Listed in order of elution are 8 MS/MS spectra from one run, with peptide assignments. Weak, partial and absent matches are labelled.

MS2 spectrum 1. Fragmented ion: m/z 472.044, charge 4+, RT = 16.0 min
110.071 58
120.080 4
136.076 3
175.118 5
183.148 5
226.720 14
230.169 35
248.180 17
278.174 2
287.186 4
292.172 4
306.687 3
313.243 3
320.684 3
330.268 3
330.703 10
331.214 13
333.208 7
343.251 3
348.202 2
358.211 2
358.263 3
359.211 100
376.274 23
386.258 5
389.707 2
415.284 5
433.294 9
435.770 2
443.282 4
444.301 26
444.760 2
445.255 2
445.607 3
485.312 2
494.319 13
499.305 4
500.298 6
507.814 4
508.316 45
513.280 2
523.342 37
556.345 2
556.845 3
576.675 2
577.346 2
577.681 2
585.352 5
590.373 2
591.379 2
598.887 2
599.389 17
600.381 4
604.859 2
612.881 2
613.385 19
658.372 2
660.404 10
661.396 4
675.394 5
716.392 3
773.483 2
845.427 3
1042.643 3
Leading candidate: [+229.1629]-GVGGTGK[+229.1629]PLHFK[+229.1629] 0.99
Matched peaks:
110.071 58 imm. H
120.080 4 imm. F
136.076 3 ?
175.118 5 ?
183.148 5 ?
226.720 14 ?
230.169 35 cleaved tag
248.180 17 ?
278.174 2 ?
287.186 4 b1
292.172 4 ?
306.687 3 ?
313.243 3 ?
320.684 3 ?
330.268 3 ?
330.703 10 y3^2+
331.214 13 ?
333.208 7 ?
343.251 3 ?
348.202 2 internal-PLH
358.211 2 ?
358.263 3 a2
359.211 100 ?
376.274 23 y1
386.258 5 b2
389.707 2 ?
415.284 5 a3
433.294 9 ?
435.770 2 y5^2+
443.282 4 b3
444.301 26 ?
444.760 2 ?
445.255 2 ?
445.607 3 ?
485.312 2 ?
494.319 13 ?
499.305 4 b7-H2O^2+
500.298 6 b4
507.814 4 ?
508.316 45 b7^2+
513.280 2 ?
523.342 37 y2
556.345 2 ?
556.845 3 b8^2+
576.675 2 ?
577.346 2 ?
577.681 2 ?
585.352 5 ?
590.373 2 ?
591.379 2 ?
598.887 2 ?
599.389 17 ?
600.381 4 ?
604.859 2 ?
612.881 2 ?
613.385 19 b9^2+
658.372 2 b6
660.404 10 y3
661.396 4 y3 iso1
675.394 5 ?
716.392 3 ?
773.483 2 y4
845.427 3 ?
1042.643 3 ?

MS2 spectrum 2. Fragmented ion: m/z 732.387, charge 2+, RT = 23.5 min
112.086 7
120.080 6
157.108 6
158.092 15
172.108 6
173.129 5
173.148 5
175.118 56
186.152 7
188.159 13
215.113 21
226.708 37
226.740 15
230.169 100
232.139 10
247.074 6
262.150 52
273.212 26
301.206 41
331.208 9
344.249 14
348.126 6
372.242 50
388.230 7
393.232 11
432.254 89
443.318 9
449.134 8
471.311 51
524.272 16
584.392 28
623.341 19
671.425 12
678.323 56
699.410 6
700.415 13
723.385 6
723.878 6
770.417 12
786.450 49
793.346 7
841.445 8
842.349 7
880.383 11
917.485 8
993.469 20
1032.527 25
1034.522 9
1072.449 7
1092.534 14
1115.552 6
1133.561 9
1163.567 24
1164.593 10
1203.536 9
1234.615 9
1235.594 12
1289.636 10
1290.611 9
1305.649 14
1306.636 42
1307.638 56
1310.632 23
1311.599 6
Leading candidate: [+229.1629]-AAVLSDMDTVGR 0.99
Matched peaks:
112.086 7 imm. R-NH3
120.080 6 ?
157.108 6 y1-H2O
158.092 15 y1-NH3
172.108 6 ?
173.129 5 ?
173.148 5 ?
175.118 56 y1
186.152 7 ?
188.159 13 ?
215.113 21 y2-NH3
226.708 37 ?
226.740 15 ?
230.169 100 cleaved tag
232.139 10 y2
247.074 6 internal-DM
262.150 52 ?
273.212 26 a1
301.206 41 b1
331.208 9 y3
344.249 14 a2
348.126 6 internal-MDT
372.242 50 b2
388.230 7 ?
393.232 11 ?
432.254 89 y4
443.318 9 a3
449.134 8 internal-SDMD
471.311 51 b3
524.272 16 ?
584.392 28 b4
623.341 19 ?
671.425 12 b5
678.323 56 y6
699.410 6 ?
700.415 13 ?
723.385 6 parent-H2O^2+
723.878 6 parent-NH3^2+
770.417 12 ?
786.450 49 b6
793.346 7 y7
841.445 8 ?
842.349 7 ?
880.383 11 y8
917.485 8 b7
993.469 20 y9
1032.527 25 b8
1034.522 9 ?
1072.449 7 ?
1092.534 14 y10
1115.552 6 b9-H2O
1133.561 9 b9
1163.567 24 y11
1164.593 10 ?
1203.536 9 ?
1234.615 9 ?
1235.594 12 ?
1289.636 10 b11
1290.611 9 ?
1305.649 14 ?
1306.636 42 ?
1307.638 56 ?
1310.632 23 ?
1311.599 6 ?
Looks chimeric with: [+229.1629]-YMVFAC[+57.0215]SDSR, 2+, precursor 732.84. Ions: y2 = 262.150, b2 = 524.272, b3 = 623.341, b4 = 770.417, b5 = 841.445, y7 = 842.349, y9 = 1072.449, b8 = 1203.536

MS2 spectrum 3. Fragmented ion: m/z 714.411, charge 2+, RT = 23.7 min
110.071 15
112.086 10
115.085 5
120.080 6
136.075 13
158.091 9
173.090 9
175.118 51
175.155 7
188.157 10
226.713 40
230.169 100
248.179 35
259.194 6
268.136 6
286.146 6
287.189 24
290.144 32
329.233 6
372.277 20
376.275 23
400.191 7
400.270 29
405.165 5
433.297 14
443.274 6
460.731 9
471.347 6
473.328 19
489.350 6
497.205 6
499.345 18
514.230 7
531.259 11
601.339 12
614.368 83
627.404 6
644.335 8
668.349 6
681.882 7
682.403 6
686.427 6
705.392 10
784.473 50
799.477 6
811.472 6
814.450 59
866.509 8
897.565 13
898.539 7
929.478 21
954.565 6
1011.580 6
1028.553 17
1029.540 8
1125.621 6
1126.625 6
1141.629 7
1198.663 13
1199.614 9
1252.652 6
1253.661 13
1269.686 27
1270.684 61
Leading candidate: [+229.1629]-GLVDVAIGGNQR 0.99
Matched peaks:
110.071 15 ?
112.086 10 imm. R-NH3
115.085 5 ?
120.080 6 ?
136.075 13 ?
158.091 9 y1-NH3
173.090 9 ?
175.118 51 y1
175.155 7 ?
188.157 10 ?
226.713 40 ?
230.169 100 cleaved tag
248.179 35 ?
259.194 6 a1
268.136 6 ?
286.146 6 y2-NH3
287.189 24 b1
290.144 32 ?
329.233 6 ?
372.277 20 a2
376.275 23 ?
400.191 7 y3-NH3
400.270 29 b2
405.165 5 ?
433.297 14 ?
443.274 6 ?
460.731 9 ?
471.347 6 a3
473.328 19 ?
489.350 6 ?
497.205 6 ?
499.345 18 b3
514.230 7 y5-NH3
531.259 11 y5
601.339 12 ?
614.368 83 b4
627.404 6 ?
644.335 8 y6
668.349 6 ?
681.882 7 ?
682.403 6 ?
686.427 6 ?
705.392 10 parent-H2O^2+
784.473 50 b6
799.477 6 ?
811.472 6 ?
814.450 59 y8
866.509 8 ?
897.565 13 b7
898.539 7 ?
929.478 21 y9
954.565 6 b8
1011.580 6 b9
1028.553 17 y10
1029.540 8 y10 iso1
1125.621 6 b10
1126.625 6 b10 iso1
1141.629 7 y11
1198.663 13 ?
1199.614 9 ?
1252.652 6 ?
1253.661 13 b11
1269.686 27 ?
1270.684 61 ?

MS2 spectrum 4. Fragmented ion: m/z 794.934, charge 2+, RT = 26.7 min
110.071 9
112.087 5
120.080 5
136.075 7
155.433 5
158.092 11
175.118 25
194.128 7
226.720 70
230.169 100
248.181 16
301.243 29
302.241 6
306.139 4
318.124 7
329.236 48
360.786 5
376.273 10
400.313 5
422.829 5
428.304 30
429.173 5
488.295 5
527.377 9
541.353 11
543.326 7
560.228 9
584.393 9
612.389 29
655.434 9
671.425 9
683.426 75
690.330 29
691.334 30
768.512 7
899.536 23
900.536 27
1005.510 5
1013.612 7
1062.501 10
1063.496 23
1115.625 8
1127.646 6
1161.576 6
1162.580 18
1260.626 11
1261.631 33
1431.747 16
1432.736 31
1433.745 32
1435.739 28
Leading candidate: [+229.1629]-VVVGSLDLNQC[+57.0215]R 0.99
Matched peaks:
110.071 9 ?
112.087 5 imm. R-NH3
120.080 5 ?
136.075 7 ?
155.433 5 ?
158.092 11 y1-NH3
175.118 25 y1
194.128 7 ?
226.720 70 ?
230.169 100 cleaved tag
248.181 16 ?
301.243 29 a1
302.241 6 a1 iso1
306.139 4 ?
318.124 7 y2-NH3
329.236 48 b1
360.786 5 ?
376.273 10 ?
400.313 5 a2
422.829 5 ?
428.304 30 b2
429.173 5 ?
488.295 5 ?
527.377 9 b3
541.353 11 ?
543.326 7 ?
560.228 9 y4-NH3
584.393 9 b4
612.389 29 ?
655.434 9 ?
671.425 9 b5
683.426 75 ?
690.330 29 y5
691.334 30 ?
768.512 7 ?
899.536 23 b7
900.536 27 ?
1005.510 5 ?
1013.612 7 ?
1062.501 10 y9
1063.496 23 ?
1115.625 8 ?
1127.646 6 ?
1161.576 6 y10
1162.580 18 ?
1260.626 11 y11
1261.631 33 ?
1431.747 16 ?
1432.736 31 ?
1433.745 32 ?
1435.739 28 ?

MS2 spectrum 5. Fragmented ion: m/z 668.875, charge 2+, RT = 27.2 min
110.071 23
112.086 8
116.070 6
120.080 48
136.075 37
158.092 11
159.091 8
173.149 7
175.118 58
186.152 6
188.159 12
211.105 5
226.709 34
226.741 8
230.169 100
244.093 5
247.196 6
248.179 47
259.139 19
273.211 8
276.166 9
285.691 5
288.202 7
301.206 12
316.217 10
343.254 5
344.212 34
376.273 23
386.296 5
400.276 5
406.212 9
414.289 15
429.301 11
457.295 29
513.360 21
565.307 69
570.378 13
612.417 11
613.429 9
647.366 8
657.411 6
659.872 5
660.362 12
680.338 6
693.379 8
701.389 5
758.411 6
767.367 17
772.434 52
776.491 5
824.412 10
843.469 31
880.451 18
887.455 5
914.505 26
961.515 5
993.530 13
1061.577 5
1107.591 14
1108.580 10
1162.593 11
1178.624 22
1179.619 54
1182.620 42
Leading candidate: [+229.1629]-NLLSDAAFTR 0.99
Matched peaks:
110.071 23 ?
112.086 8 imm. R-NH3
116.070 6 ?
120.080 48 imm. F
136.075 37 ?
158.092 11 y1-NH3
159.091 8 ?
173.149 7 ?
175.118 58 y1
186.152 6 ?
188.159 12 ?
211.105 5 ?
226.709 34 ?
226.741 8 ?
230.169 100 cleaved tag
244.093 5 ?
247.196 6 ?
248.179 47 ?
259.139 19 y2-NH3
273.211 8 ?
276.166 9 y2
285.691 5 ?
288.202 7 ?
301.206 12 ?
316.217 10 a1
343.254 5 ?
344.212 34 b1
376.273 23 ?
386.296 5 ?
400.276 5 ?
406.212 9 y3-NH3
414.289 15 ?
429.301 11 a2
457.295 29 b2
513.360 21 ?
565.307 69 y5
570.378 13 b3
612.417 11 ?
613.429 9 ?
647.366 8 ?
657.411 6 b4
659.872 5 parent-H2O^2+
660.362 12 parent-NH3^2+
680.338 6 y6
693.379 8 ?
701.389 5 ?
758.411 6 ?
767.367 17 y7
772.434 52 b5
776.491 5 ?
824.412 10 ?
843.469 31 b6
880.451 18 y8
887.455 5 ?
914.505 26 b7
961.515 5 ?
993.530 13 y9
1061.577 5 b8
1107.591 14 ?
1108.580 10 ?
1162.593 11 ?
1178.624 22 ?
1179.619 54 ?
1182.620 42 ?

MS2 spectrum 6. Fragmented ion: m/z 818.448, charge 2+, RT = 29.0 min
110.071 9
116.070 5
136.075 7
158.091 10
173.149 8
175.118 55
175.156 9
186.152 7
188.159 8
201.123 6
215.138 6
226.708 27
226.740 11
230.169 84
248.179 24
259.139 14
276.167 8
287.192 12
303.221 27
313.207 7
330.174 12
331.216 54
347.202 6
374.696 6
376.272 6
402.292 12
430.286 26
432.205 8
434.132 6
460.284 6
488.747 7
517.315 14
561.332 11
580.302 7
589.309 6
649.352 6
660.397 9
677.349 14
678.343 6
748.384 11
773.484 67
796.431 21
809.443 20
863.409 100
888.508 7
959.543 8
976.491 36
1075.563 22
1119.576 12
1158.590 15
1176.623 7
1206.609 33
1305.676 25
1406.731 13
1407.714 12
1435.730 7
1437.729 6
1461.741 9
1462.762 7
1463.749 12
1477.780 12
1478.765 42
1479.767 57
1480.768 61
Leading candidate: [+229.1629]-TVSC[+57.0215]ADIVTLATR 0.65; else [+229.1629]-TVSC[+57.0215]ADIVTIATR 0.30
The I/L forms fit the peaks equally well.
Matched peaks, taking the likeliest candidate:
110.071 9 ?
116.070 5 ?
136.075 7 ?
158.091 10 y1-NH3
173.149 8 ?
175.118 55 y1
175.156 9 ?
186.152 7 ?
188.159 8 ?
201.123 6 internal-VT
215.138 6 internal-TL
226.708 27 ?
226.740 11 ?
230.169 84 cleaved tag
248.179 24 ?
259.139 14 y2-NH3
276.167 8 y2
287.192 12 ?
303.221 27 a1
313.207 7 ?
330.174 12 y3-NH3
331.216 54 b1
347.202 6 y3
374.696 6 ?
376.272 6 ?
402.292 12 a2
430.286 26 b2
432.205 8 ?
434.132 6 internal-SC[+57.0215]AD
460.284 6 y4
488.747 7 ?
517.315 14 b3
561.332 11 y5
580.302 7 ?
589.309 6 ?
649.352 6 a4
660.397 9 y6
677.349 14 b4
678.343 6 b4 iso1
748.384 11 b5
773.484 67 y7
796.431 21 ?
809.443 20 parent-H2O^2+
863.409 100 b6
888.508 7 y8
959.543 8 y9
976.491 36 b7
1075.563 22 b8
1119.576 12 y10
1158.590 15 b9-H2O
1176.623 7 ?
1206.609 33 y11
1305.676 25 y12
1406.731 13 ?
1407.714 12 ?
1435.730 7 ?
1437.729 6 ?
1461.741 9 ?
1462.762 7 ?
1463.749 12 ?
1477.780 12 ?
1478.765 42 ?
1479.767 57 ?
1480.768 61 ?

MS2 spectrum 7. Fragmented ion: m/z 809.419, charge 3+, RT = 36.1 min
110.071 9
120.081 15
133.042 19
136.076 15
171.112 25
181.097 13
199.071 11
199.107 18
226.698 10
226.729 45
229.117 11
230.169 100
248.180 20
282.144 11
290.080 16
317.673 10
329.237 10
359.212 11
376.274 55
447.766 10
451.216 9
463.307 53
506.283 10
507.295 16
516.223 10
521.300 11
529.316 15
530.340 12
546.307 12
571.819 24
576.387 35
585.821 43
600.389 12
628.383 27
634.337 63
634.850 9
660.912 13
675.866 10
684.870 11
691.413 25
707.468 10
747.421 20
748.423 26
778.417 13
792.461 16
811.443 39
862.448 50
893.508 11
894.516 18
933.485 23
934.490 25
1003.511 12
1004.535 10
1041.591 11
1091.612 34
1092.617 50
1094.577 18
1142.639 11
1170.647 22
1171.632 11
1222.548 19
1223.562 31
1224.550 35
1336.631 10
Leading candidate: [+229.1629]-EFQIDAC[+57.0215]EIPTTTDLSK[+229.1629] 0.99
Matched peaks:
110.071 9 ?
120.081 15 imm. F
133.042 19 imm. C(cam)
136.076 15 ?
171.112 25 ?
181.097 13 ?
199.071 11 ?
199.107 18 ?
226.698 10 ?
226.729 45 ?
229.117 11 ?
230.169 100 cleaved tag
248.180 20 ?
282.144 11 ?
290.080 16 ?
317.673 10 ?
329.237 10 ?
359.212 11 b1
376.274 55 y1
447.766 10 ?
451.216 9 ?
463.307 53 y2
506.283 10 b2
507.295 16 ?
516.223 10 internal-PTTTD
521.300 11 ?
529.316 15 ?
530.340 12 ?
546.307 12 y8^2+
571.819 24 ?
576.387 35 y3
585.821 43 ?
600.389 12 ?
628.383 27 ?
634.337 63 b3
634.850 9 ?
660.912 13 ?
675.866 10 ?
684.870 11 ?
691.413 25 y4
707.468 10 ?
747.421 20 b4
748.423 26 ?
778.417 13 ?
792.461 16 y5
811.443 39 ?
862.448 50 b5
893.508 11 y6
894.516 18 ?
933.485 23 b6
934.490 25 b6 iso1
1003.511 12 ?
1004.535 10 ?
1041.591 11 ?
1091.612 34 y8
1092.617 50 ?
1094.577 18 ?
1142.639 11 ?
1170.647 22 ?
1171.632 11 ?
1222.548 19 b8
1223.562 31 ?
1224.550 35 ?
1336.631 10 ?

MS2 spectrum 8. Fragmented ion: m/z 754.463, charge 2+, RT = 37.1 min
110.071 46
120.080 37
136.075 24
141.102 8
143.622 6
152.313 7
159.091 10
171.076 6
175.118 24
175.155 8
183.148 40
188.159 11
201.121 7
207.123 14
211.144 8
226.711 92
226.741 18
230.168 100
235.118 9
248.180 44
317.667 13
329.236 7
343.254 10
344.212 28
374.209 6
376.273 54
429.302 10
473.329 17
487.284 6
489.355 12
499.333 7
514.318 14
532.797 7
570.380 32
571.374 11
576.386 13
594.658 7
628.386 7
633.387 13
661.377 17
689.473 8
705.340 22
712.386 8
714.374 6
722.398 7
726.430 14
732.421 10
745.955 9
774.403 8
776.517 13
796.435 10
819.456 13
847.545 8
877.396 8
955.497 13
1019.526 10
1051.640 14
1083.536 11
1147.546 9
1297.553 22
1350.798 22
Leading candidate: [+229.1629]-NLGFASLSLK[+229.1629] 0.99
Matched peaks:
110.071 46 ?
120.080 37 imm. F
136.075 24 ?
141.102 8 ?
143.622 6 ?
152.313 7 ?
159.091 10 ?
171.076 6 ?
175.118 24 ?
175.155 8 ?
183.148 40 ?
188.159 11 ?
201.121 7 ?
207.123 14 ?
211.144 8 ?
226.711 92 ?
226.741 18 ?
230.168 100 cleaved tag
235.118 9 ?
248.180 44 ?
317.667 13 ?
329.236 7 ?
343.254 10 ?
344.212 28 b1
374.209 6 ?
376.273 54 y1
429.302 10 a2
473.329 17 ?
487.284 6 ?
489.355 12 y2
499.333 7 ?
514.318 14 b3
532.797 7 ?
570.380 32 ?
571.374 11 ?
576.386 13 y3
594.658 7 ?
628.386 7 ?
633.387 13 a4
661.377 17 b4
689.473 8 y4
705.340 22 ?
712.386 8 ?
714.374 6 ?
722.398 7 ?
726.430 14 ?
732.421 10 b5
745.955 9 parent-NH3^2+
774.403 8 ?
776.517 13 y5
796.435 10 ?
819.456 13 b6
847.545 8 y6
877.396 8 ?
955.497 13 ?
1019.526 10 ?
1051.640 14 y8
1083.536 11 ?
1147.546 9 ?
1297.553 22 ?
1350.798 22 ?

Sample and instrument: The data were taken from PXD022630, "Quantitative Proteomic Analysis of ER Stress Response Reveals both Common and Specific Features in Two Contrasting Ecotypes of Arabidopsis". Sample origin: Arabidopsis thaliana. Recorded for this sample: material: whole seedlings. The sample was digested using trypsin. Measured on Q Exactive (HCD).